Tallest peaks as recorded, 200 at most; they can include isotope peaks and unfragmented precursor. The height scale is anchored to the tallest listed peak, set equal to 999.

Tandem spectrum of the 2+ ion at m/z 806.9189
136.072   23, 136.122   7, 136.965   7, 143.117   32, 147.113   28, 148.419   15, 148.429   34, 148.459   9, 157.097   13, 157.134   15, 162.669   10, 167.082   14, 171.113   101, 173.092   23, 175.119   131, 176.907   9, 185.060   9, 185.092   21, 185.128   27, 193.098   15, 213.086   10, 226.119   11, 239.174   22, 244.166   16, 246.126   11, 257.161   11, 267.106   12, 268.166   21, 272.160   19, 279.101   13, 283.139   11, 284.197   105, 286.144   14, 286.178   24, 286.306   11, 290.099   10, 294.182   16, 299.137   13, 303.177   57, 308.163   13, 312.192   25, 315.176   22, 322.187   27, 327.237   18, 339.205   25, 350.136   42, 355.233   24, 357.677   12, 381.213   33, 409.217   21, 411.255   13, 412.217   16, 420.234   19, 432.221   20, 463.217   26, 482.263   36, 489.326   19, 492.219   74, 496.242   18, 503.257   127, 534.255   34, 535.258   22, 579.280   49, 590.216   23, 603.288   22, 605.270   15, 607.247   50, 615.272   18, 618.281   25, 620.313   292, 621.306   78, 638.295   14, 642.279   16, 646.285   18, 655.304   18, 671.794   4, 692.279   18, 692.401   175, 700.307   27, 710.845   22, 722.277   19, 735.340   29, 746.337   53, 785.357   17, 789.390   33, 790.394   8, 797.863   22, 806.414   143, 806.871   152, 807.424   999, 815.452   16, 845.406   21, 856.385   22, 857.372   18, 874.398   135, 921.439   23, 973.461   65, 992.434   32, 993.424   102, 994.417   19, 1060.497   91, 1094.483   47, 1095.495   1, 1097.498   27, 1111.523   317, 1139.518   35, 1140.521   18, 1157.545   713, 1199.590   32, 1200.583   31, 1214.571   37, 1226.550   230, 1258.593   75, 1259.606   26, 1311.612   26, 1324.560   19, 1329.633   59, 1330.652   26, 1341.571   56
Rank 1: AVLATPSVQQDAEQR
Confidence: 99%
Other possibilities: none in contention
Modified residues: none
Chemical formula: C67H113N21O25
Calculated mass: 1611.8216 Da
Share of listed intensity explained: 34%
Backbone bonds with an ion: 13 of 14
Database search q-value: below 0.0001
From protein: PCI domain-containing protein (g.14269, A0A1B6ER76)
Neutral mass: 1611.823 Da
Residues whose order the peaks leave open: A1-V2
Ions assigned: 143.117 a2, 157.097 int PS-CO, 157.134 int LA-CO, 167.082 int PS-H2O, 171.113 b2, 173.092 int AT, 175.119 y1, 185.092 int PS, 185.128 int LA, 268.166 int LAT-H2O, 284.197 b3, 286.178 int LAT, 303.177 y2, 327.237 a4, 355.233 b4, 412.217 int PSVQ, 432.221 y3, 503.257 y4, 579.280 y10(2+), 618.281 y5, 655.304 int PSVQQD, 746.337 y6, 856.385 y7-H2O, 857.372 y7-NH3, 874.398 y7, 973.461 y8, 1060.497 y9, 1157.545 y10, 1258.593 y11, 1259.606 y11 iso1, 1311.612 y12-H2O, 1329.633 y12

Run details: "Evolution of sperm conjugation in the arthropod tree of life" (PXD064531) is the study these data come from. Sample conditions: organism: Cuerna striata; material: spermatostyles (pooled from several males); extract: SDS-PAGE gel slice, in-gel tryptic digest; fraction: gel slice 4. The protein sample was treated with trypsin for digestion. The data come from Orbitrap Fusion Lumos.